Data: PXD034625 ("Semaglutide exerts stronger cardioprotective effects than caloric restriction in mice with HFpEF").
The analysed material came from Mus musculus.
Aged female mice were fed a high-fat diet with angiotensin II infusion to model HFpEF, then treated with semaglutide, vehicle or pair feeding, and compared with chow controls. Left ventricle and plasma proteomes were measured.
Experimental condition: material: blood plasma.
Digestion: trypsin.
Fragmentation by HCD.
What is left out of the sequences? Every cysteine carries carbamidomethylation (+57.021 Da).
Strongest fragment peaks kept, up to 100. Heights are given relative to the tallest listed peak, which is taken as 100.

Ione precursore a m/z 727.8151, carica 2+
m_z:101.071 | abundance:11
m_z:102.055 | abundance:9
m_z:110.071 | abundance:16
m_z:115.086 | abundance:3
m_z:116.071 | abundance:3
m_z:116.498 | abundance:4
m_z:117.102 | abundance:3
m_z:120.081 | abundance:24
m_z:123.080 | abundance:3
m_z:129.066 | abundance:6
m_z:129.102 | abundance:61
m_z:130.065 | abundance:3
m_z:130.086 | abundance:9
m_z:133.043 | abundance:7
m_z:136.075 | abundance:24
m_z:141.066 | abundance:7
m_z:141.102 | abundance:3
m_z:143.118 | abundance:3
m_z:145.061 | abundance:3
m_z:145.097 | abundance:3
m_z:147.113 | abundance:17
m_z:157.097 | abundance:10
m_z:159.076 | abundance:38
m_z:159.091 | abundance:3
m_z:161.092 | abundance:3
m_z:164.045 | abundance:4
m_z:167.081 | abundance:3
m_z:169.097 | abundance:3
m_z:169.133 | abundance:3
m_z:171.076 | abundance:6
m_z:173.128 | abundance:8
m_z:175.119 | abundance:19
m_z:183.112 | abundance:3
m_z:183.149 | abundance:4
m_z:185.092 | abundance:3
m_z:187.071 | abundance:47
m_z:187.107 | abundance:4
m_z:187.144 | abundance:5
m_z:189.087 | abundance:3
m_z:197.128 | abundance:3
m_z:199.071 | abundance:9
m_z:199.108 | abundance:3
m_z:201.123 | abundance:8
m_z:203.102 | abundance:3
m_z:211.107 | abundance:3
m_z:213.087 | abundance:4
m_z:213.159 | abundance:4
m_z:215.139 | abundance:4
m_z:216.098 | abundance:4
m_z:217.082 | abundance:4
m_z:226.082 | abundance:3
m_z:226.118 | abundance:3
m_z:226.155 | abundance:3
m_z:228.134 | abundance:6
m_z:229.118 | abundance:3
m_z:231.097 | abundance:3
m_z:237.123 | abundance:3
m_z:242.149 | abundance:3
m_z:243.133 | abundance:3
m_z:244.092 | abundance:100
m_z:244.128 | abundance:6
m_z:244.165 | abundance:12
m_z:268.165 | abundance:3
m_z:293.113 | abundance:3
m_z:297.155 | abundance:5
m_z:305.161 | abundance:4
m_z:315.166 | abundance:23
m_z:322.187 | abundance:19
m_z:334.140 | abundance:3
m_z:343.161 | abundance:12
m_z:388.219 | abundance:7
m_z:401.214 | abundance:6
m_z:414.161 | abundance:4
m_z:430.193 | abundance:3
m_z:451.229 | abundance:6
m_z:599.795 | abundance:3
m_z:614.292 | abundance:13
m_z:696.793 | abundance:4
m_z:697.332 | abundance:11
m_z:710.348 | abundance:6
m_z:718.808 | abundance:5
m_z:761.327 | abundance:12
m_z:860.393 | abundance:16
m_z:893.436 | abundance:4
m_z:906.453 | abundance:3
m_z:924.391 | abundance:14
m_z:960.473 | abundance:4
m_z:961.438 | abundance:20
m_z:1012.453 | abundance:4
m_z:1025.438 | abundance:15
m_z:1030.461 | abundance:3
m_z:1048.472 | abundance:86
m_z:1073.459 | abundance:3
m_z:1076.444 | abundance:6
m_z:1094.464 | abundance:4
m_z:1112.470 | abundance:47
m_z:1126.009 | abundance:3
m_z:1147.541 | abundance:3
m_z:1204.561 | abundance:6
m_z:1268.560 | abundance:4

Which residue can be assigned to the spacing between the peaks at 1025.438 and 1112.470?
The step is 87.032; serine (S) has residue mass 87.032 and matches it.

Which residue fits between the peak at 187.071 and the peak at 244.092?
For a gap of 57.021, the match is glycine (G), with residue mass 57.021.

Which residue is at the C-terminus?
Arginine, symbol R.

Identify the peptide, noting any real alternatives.
DAGVSTYM(ox)YEFR
Probability correct: 99%
Could also be: -

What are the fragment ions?
internal-AG-28: 101.071
immonium E: 102.055
immonium F: 120.081
internal-AG: 129.066
internal-GV-28: 129.102
immonium Y: 136.075
internal-GV: 157.097
a(2): 159.076
internal-ST-28: 161.092
internal-VS-18: 169.097
internal-ST-18: 171.076
y(1): 175.119
b(2): 187.071
internal-VS: 187.107
internal-ST: 189.087
a(3): 216.098
b(3)-18: 226.082
internal-GVS-18: 226.118
internal-AGV: 228.134
b(3): 244.092
internal-GVS: 244.128
internal-YE: 293.113
y(2)-17: 305.161
a(4): 315.166
y(2): 322.187
b(4): 343.161
b(5): 430.193
y(3): 451.229
y(4): 614.292
y(5)-64: 697.332
prec-18^2: 718.808
y(5): 761.327
y(6)-64: 860.393
y(6): 924.391
y(7)-64: 961.438
y(7): 1025.438
y(8)-64: 1048.472
y(8)-18: 1094.464
y(8): 1112.470
y(9)-64: 1147.541
y(10)-64: 1204.561
y(10): 1268.560

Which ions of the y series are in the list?
y1, y2, y3, y4, y5, y6, y7, y8 and y10.